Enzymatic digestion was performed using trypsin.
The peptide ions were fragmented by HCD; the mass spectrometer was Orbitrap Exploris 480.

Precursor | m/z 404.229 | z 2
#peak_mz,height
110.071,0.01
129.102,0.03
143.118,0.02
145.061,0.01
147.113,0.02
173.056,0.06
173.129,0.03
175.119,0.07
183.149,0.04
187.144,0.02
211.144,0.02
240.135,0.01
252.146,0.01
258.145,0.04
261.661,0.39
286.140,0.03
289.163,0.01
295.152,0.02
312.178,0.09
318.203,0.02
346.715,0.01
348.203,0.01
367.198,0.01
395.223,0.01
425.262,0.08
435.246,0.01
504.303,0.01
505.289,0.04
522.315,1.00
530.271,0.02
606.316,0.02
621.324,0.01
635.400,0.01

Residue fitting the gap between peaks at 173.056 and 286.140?
Gap: 113.084 | Match: leucine or isoleucine (L/I) | Residue mass: 113.084

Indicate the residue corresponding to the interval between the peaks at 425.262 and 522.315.
Between the peaks lies a gap of 97.053, matching proline (P), for which the residue mass is 97.053.

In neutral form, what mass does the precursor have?
M = (m/z − 1.00728) × 2 = 806.443 Da.

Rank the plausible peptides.
1. DGLPIHR (very high)

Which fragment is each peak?
ion	m/z
imm. H	110.071
a2	145.061
b2	173.056
y1	175.119
LP-CO internal	183.149
LP internal	211.144
a3	258.145
y4++	261.661
b3	286.140
y2-NH3	295.152
y2	312.178
y5++	318.203
y6++	346.715
PIH internal	348.203
parent-H2O++	395.223
y3	425.262
y4-H2O	504.303
y4-NH3	505.289
y4	522.315
y5	635.400

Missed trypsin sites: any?
None present.

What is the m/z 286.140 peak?
At m/z 286.140 the ion is b3, which denotes the first 3 residues (DGL), charge 1+.

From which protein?
ATP synthase subunit beta (atpD, F0RER9, Cellulophaga lytica), residues 112 to 118.